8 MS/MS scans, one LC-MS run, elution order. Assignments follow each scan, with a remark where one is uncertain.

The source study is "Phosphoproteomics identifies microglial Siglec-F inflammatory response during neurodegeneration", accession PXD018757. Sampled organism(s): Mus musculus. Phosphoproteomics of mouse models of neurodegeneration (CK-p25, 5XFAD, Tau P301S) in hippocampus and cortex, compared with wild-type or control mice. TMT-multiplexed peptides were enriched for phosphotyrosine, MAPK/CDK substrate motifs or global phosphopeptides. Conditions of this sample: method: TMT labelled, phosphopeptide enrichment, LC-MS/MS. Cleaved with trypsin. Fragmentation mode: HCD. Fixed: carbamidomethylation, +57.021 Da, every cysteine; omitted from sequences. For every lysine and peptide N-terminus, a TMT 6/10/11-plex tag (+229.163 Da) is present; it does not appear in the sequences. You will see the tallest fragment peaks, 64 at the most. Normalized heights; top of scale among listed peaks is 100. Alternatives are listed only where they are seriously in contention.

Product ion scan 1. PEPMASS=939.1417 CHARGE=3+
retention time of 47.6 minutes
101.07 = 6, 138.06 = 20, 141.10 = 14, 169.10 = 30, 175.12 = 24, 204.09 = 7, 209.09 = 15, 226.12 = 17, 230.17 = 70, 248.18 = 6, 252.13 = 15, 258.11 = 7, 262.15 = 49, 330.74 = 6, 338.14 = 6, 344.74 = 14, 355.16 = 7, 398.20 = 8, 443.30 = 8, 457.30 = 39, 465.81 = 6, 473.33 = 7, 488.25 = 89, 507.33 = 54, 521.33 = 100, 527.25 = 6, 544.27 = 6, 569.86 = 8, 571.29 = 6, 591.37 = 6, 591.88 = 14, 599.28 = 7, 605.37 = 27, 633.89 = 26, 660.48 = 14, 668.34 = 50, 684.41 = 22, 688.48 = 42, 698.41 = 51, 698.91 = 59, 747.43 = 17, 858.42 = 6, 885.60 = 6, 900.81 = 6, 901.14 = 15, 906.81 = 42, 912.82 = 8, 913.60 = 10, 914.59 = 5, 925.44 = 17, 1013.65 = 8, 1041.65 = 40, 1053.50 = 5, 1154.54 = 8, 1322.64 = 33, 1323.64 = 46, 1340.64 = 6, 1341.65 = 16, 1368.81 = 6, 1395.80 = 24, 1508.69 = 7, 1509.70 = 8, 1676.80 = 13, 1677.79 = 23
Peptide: TKPQQPAGEPATQEQPT[+79.9663]PESR - 99%
Fragment matches: 175.12 (y1+) | 262.15 (y2+) | 488.25 (y4+) | 688.48 (b2+) | 344.74 (b2++) | 913.60 (b4+) | 457.30 (b4++) | 1041.65 (b5+) | 521.33 (b5++) | 569.86 (b6++) | 605.37 (b7++) | 633.89 (b8++) | 1395.80 (b9+) | 698.41 (b9++) | 571.29 (y5-H3PO4+) | 668.34 (y6-H3PO4+) | 925.44 (y8-H3PO4+) | 1053.50 (y9-H3PO4+) | 527.25 (y9-H3PO4++) | 1154.54 (y10-H3PO4+) | 1322.64 (y12-H3PO4+) | 1508.69 (y14-H3PO4+) | 1676.80 (y16-H3PO4+) | 660.48 (a2+) | 885.60 (a4+) | 1013.65 (a5+) | 141.10 (internal-PA-CO) | 169.10 (internal-PA) | 226.12 (internal-PQ) | 258.11 (internal-QE) | 355.16 (internal-EQP) | 398.20 (internal-PATQ) | 101.07 (immonium Q) | 230.17 (whole tag) | 698.91 (b9++ isotope) | 1323.64 (y12-H3PO4+ isotope) | 1509.70 (y14-H3PO4+ isotope) | 1677.79 (y16-H3PO4+ isotope)

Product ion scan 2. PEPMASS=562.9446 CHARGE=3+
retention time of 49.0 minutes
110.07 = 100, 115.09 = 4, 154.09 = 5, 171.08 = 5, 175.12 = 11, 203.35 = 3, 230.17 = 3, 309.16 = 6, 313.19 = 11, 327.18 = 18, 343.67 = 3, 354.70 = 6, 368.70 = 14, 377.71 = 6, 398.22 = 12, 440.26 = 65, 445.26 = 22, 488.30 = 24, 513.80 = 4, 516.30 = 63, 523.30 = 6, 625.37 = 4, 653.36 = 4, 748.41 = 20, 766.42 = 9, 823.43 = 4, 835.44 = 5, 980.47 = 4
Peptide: GASAHTSPQT[+79.9663]PPAR - 90%; else GASAHTS[+79.9663]PQTPPAR - 5%
Positional isomers that this scan does not fully resolve.
Fragment matches (first sequence): 175.12 (y1+) | 440.26 (y4+) | 445.26 (b3+) | 516.30 (b4+) | 653.36 (b5+) | 327.18 (b5++) | 377.71 (b6++) | 523.30 (y5-H3PO4+) | 748.41 (y7-H3PO4+) | 835.44 (y8-H3PO4+) | 368.70 (b6-H2O++) | 823.43 (b7-H2O+) | 488.30 (a4+) | 625.37 (a5+) | 110.07 (immonium H) | 230.17 (whole tag)

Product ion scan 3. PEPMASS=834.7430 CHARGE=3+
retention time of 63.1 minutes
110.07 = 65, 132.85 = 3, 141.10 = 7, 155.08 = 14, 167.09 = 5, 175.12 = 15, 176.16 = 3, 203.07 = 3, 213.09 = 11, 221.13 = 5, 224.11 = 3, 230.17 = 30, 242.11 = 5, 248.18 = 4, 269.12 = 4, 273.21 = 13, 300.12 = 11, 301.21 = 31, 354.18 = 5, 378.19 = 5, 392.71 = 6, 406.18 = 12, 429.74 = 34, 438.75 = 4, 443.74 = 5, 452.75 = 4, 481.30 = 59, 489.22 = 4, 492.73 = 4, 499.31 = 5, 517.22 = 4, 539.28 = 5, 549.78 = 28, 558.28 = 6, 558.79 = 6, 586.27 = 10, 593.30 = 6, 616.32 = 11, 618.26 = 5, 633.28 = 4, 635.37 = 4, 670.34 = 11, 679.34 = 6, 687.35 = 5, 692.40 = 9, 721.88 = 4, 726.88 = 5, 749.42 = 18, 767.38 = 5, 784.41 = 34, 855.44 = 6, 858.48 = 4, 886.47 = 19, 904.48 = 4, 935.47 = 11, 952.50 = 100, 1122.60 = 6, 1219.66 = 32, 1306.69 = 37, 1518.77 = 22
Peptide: APT[+79.9663]PGGGHPDSPGLPAPAGQQQR - 99%
Fragment matches: 175.12 (y1+) | 616.32 (y5+) | 687.35 (y6+) | 784.41 (y7+) | 392.71 (y7++) | 855.44 (y8+) | 952.50 (y9+) | 1122.60 (y11+) | 1219.66 (y12+) | 1306.69 (y13+) | 1518.77 (y15+) | 301.21 (b1+) | 492.73 (b8++) | 670.34 (y6-NH3+) | 767.38 (y7-NH3+) | 935.47 (y9-NH3+) | 481.30 (b3-H3PO4+) | 635.37 (b5-H3PO4+) | 692.40 (b6-H3PO4+) | 749.42 (b7-H3PO4+) | 886.47 (b8-H3PO4+) | 443.74 (b8-H3PO4++) | 549.78 (b10-H3PO4++) | 593.30 (b11-H3PO4++) | 633.28 (b11-H2O++) | 726.88 (b14-H3PO4++) | 273.21 (a1+) | 155.08 (internal-PG) | 203.07 (internal-DS) | 213.09 (internal-PD) | 242.11 (internal-SPG) | 269.12 (internal-PGGG) | 300.12 (internal-PDS) | 354.18 (internal-PAGQ) | 406.18 (internal-PGGGH) | 110.07 (immonium H) | 230.17 (whole tag)

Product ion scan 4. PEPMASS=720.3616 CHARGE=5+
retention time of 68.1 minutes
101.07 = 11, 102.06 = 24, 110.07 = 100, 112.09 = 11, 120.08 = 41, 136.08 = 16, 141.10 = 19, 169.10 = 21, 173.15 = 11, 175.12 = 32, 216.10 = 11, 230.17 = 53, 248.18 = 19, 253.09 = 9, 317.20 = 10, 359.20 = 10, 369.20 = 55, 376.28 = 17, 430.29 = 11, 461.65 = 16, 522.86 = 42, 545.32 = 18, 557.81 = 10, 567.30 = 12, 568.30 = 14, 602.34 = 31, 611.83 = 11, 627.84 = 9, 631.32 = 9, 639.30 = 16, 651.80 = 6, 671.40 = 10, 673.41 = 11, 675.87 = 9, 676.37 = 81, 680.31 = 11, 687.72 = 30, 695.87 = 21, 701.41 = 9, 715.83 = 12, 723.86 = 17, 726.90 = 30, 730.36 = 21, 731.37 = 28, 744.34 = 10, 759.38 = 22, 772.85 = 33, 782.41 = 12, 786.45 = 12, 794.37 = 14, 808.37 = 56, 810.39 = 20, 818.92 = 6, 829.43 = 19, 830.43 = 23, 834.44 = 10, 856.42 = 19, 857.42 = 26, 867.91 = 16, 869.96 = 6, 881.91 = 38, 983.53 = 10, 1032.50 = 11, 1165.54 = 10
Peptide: SLEPS[+79.9663]ENVHGAGGAFPASQTPSKPASADGHR - 98%
Fragment matches: 175.12 (y1+) | 369.20 (y3+) | 810.39 (y8+) | 627.84 (y10++) | 676.37 (y11++) | 726.90 (y12++) | 834.44 (y14++) | 869.96 (y15++) | 317.20 (b1+) | 430.29 (b2+) | 1165.54 (b8+) | 651.80 (b9++) | 680.31 (b10++) | 715.83 (b11++) | 744.34 (b12++) | 772.85 (b13++) | 808.37 (b14++) | 881.91 (b15++) | 782.41 (y13-NH3++) | 631.32 (b10-H3PO4++) | 723.86 (b13-H3PO4++) | 759.38 (b14-H3PO4++) | 141.10 (internal-PA-CO) | 169.10 (internal-PA) | 216.10 (internal-SQ) | 101.07 (immonium Q) | 102.06 (immonium E) | 110.07 (immonium H) | 112.09 (immonium R-NH3) | 120.08 (immonium F) | 230.17 (whole tag)

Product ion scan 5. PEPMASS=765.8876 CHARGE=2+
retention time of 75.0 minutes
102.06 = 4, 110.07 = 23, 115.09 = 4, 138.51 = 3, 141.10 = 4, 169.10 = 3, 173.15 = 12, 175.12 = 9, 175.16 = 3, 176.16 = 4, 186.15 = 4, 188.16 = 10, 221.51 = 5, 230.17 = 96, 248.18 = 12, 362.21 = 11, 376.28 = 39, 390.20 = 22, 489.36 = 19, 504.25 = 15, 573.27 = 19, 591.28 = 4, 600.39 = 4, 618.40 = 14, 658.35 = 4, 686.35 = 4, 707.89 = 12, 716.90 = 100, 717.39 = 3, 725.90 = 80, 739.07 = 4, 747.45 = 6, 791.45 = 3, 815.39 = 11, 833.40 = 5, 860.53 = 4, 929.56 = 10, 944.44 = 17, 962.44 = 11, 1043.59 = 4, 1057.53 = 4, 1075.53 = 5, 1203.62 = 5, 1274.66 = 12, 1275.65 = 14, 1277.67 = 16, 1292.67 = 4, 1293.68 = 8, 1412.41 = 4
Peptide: CNS[+79.9663]LEEIK - 99%
Fragment matches: 376.28 (y1+) | 489.36 (y2+) | 618.40 (y3+) | 747.45 (y4+) | 860.53 (y5+) | 390.20 (b1+) | 504.25 (b2+) | 600.39 (y3-H2O+) | 929.56 (y6-H3PO4+) | 1043.59 (y7-H3PO4+) | 573.27 (b3-H3PO4+) | 686.35 (b4-H3PO4+) | 815.39 (b5-H3PO4+) | 944.44 (b6-H3PO4+) | 1057.53 (b7-H3PO4+) | 362.21 (a1+) | 716.90 (prec-H3PO4++) | 102.06 (immonium E) | 230.17 (whole tag)

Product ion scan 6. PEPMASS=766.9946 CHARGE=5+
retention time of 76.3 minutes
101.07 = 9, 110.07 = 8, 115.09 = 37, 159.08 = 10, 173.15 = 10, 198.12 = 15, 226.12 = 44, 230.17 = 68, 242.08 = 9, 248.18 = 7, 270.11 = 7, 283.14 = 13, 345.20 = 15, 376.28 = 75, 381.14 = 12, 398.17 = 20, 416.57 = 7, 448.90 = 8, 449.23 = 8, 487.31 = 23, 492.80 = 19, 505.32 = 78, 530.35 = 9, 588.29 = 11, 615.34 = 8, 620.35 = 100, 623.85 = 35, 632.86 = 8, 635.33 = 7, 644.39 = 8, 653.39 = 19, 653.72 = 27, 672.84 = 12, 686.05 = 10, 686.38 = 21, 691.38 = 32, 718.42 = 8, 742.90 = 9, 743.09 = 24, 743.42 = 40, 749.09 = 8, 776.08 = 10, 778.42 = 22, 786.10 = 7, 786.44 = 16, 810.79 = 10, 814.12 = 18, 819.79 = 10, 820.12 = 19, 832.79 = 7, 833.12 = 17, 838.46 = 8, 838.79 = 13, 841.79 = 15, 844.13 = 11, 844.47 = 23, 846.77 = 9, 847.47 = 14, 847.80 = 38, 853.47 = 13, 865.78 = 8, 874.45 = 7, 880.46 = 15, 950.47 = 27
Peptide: DGRKS[+79.9663]FDLGSPKPGDETTPQGDSADEK - 90%
Fragment matches: 376.28 (y1+) | 505.32 (y2+) | 620.35 (y3+) | 691.38 (y4+) | 778.42 (y5+) | 950.47 (y7+) | 588.29 (y9++) | 345.20 (b1+) | 672.84 (b7++) | 448.90 (b7+++) | 686.05 (b12+++) | 487.31 (y2-H2O+) | 492.80 (b5-H3PO4++) | 623.85 (b7-H3PO4++) | 270.11 (internal-PGD) | 283.14 (internal-PQG) | 398.17 (internal-PQGD) | 853.47 (internal-PKPGDE) | 101.07 (immonium Q) | 230.17 (whole tag) | 449.23 (b7+++ isotope) | 686.38 (b12+++ isotope)

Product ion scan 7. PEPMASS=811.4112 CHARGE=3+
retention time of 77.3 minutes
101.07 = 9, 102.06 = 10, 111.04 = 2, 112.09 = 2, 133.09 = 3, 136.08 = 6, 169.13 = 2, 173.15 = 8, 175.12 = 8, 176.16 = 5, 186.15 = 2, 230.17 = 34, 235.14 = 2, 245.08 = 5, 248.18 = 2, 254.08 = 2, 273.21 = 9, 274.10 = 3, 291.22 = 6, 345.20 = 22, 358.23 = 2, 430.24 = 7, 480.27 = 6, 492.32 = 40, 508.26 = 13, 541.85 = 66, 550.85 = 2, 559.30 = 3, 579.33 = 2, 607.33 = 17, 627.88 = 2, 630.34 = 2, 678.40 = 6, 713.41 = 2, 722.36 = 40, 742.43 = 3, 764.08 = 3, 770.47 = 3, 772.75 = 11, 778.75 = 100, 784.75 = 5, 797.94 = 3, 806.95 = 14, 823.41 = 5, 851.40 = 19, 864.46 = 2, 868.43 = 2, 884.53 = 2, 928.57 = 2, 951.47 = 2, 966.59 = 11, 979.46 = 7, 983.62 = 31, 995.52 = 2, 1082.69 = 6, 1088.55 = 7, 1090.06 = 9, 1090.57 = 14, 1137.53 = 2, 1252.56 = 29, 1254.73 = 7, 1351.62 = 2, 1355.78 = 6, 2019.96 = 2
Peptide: DYVDEQTGDVPVKS[+79.9663]VSR - 50%; else DYVDEQTGDVPVKSVS[+79.9663]R - 50%
Positional isomers that this scan does not fully resolve.
Fragment matches (first sequence): 175.12 (y1+) | 345.20 (b1+) | 508.26 (b2+) | 607.33 (b3+) | 722.36 (b4+) | 851.40 (b5+) | 979.46 (b6+) | 1137.53 (b8+) | 1252.56 (b9+) | 1351.62 (b10+) | 430.24 (y4-H3PO4+) | 983.62 (y7-H3PO4+) | 492.32 (y7-H3PO4++) | 1082.69 (y8-H3PO4+) | 541.85 (y8-H3PO4++) | 1254.73 (y10-H3PO4+) | 627.88 (y10-H3PO4++) | 1355.78 (y11-H3PO4+) | 678.40 (y11-H3PO4++) | 742.43 (y12-H3PO4++) | 806.95 (y13-H3PO4++) | 864.46 (y14-H3PO4++) | 995.52 (y16-H3PO4++) | 480.27 (a2+) | 579.33 (a3+) | 823.41 (a5+) | 951.47 (a6+) | 778.75 (prec-H3PO4+++) | 245.08 (internal-DE) | 274.10 (internal-TGD) | 101.07 (immonium Q) | 102.06 (immonium E) | 112.09 (immonium R-NH3) | 136.08 (immonium Y) | 230.17 (whole tag)

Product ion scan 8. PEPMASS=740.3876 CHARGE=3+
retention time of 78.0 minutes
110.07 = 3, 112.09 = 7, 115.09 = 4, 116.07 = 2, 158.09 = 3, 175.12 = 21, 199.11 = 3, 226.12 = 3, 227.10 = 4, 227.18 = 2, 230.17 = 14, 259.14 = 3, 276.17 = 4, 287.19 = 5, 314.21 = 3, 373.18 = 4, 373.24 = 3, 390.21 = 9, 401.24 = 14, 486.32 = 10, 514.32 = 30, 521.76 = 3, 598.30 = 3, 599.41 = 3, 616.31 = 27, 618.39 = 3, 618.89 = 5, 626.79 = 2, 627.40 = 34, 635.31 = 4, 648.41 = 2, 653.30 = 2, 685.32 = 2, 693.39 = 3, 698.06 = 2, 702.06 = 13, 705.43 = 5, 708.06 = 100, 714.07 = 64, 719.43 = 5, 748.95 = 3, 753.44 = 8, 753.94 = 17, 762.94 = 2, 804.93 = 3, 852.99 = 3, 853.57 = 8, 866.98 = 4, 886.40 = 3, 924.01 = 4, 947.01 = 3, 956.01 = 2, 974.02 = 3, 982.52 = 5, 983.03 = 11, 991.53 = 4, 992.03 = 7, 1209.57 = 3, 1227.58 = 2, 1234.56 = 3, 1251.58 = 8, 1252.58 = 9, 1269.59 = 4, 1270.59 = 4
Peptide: GNIILIPERSNS[+79.9663]PENTR - 95%
Fragment matches: 175.12 (y1+) | 276.17 (y2+) | 390.21 (y3+) | 616.31 (y5+) | 287.19 (b1+) | 401.24 (b2+) | 514.32 (b3+) | 627.40 (b4+) | 853.57 (b6+) | 618.39 (b9++) | 158.09 (y1-NH3+) | 259.14 (y2-NH3+) | 373.18 (y3-NH3+) | 598.30 (y5-H2O+) | 685.32 (y6-H3PO4+) | 886.40 (y8-H3PO4+) | 521.76 (y9-H3PO4++) | 753.44 (b12-H3PO4++) | 373.24 (a2+) | 486.32 (a3+) | 599.41 (a4+) | 112.09 (immonium R-NH3) | 230.17 (whole tag)